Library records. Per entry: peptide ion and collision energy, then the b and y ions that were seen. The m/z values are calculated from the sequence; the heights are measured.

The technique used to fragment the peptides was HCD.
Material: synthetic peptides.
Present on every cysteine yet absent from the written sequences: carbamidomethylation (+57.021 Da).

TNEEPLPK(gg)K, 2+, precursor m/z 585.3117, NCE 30
147.113	5	y1
216.098	40	b2
345.140	30	b3
348.724	6	y5^2+
474.183	14	b4
486.303	74	y3
571.236	1	b5
599.388	5	y4
684.320	4	b6
696.440	100	y5
825.483	14	y6
954.525	20	y7
1023.511	2	b8

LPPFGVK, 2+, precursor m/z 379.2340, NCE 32
147.113	13	y1
211.144	9	b2
246.181	3	y2
274.166	12	y5^2+
303.203	20	y3
322.692	59	y6^2+
450.271	18	y4
547.324	100	y5
644.377	35	y6

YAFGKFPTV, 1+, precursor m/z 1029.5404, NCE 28
235.108	7	b2
316.187	8	y3
382.176	11	b3
439.198	9	b4
463.255	11	y4
567.293	24	b5
591.350	4	y5
648.372	5	y6
714.361	100	b6
795.440	5	y7
811.414	5	b7
912.461	3	b8

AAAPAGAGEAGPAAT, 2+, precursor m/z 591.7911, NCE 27
120.066	63	y1
143.081	87	b2
191.103	76	y2
214.119	92	b3
311.171	21	b4
359.193	45	y4
382.208	32	b5
416.214	37	y5
439.230	55	b6
487.251	21	y6
510.267	100	b7
567.289	11	b8
616.294	5	y7
673.315	34	y8
696.331	24	b9
744.352	5	y9
767.368	26	b10
801.374	13	y10
824.390	74	b11
921.442	11	b12
969.464	47	y12
992.480	58	b13
1063.517	16	b14

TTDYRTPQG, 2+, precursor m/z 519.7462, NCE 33
203.103	17	b2
301.151	11	y3
402.198	7	y4
558.299	10	y5
637.294	8	b5
721.363	45	y6
738.342	10	b6
836.390	100	y7
937.437	15	y8

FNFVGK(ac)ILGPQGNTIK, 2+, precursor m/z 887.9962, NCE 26
147.113	5	y1
262.119	27	b2
361.245	3	y3
409.187	38	b3
508.255	9	b4
532.309	6	y5
565.277	3	b5
660.367	1	y6
683.906	1	y13^2+
735.382	14	b6
757.420	35	y7
814.442	100	y8
848.466	15	b7
927.526	67	y9
961.551	11	b8
1018.572	4	b9
1040.610	41	y10
1210.715	9	y11
1267.737	61	y12
1366.805	13	y13
1513.874	2	y14

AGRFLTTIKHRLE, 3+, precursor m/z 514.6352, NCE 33
129.066	3	b2
148.060	39	y1
261.145	3	y2
277.656	21	y4^2+
285.167	5	b3
323.687	4	b6^2+
341.703	19	y5^2+
374.211	3	b7^2+
398.245	7	y6^2+
417.246	16	y3
432.235	3	b4
448.769	4	y7^2+
499.293	5	y8^2+
545.319	10	b5
554.305	100	y4
629.369	12	y10^2+
641.381	4	b11^2+
646.367	11	b6
682.399	59	y5
747.415	36	b7
795.484	11	y6
860.499	21	b8
896.531	6	y7
988.594	7	b9

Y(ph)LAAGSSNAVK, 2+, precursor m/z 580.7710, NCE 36
147.113	28	y1
246.181	12	y2
317.218	14	y3
357.121	89	b2
428.158	29	b3
431.261	5	y4
518.293	11	y5
605.325	11	y6
662.347	74	y7
733.384	74	y8
804.421	100	y9
917.505	5	y10

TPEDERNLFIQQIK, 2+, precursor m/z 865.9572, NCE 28
147.113	52	y1
199.108	7	b2
260.197	44	y2
388.255	40	y3
443.177	20	b4
478.228	9	b8^2+
516.314	32	y4
551.762	37	b9^2+
608.304	21	b10^2+
629.398	25	y5
644.872	90	y10^2+
672.333	59	b11^2+
702.386	16	y11^2+
736.362	85	b12^2+
766.907	8	y12^2+
776.466	7	y6
792.904	27	b13^2+
815.433	28	y13^2+
955.448	26	b8
1102.516	66	b9
1215.600	100	b10
1343.659	66	b11
1471.718	52	b12
1584.802	26	b13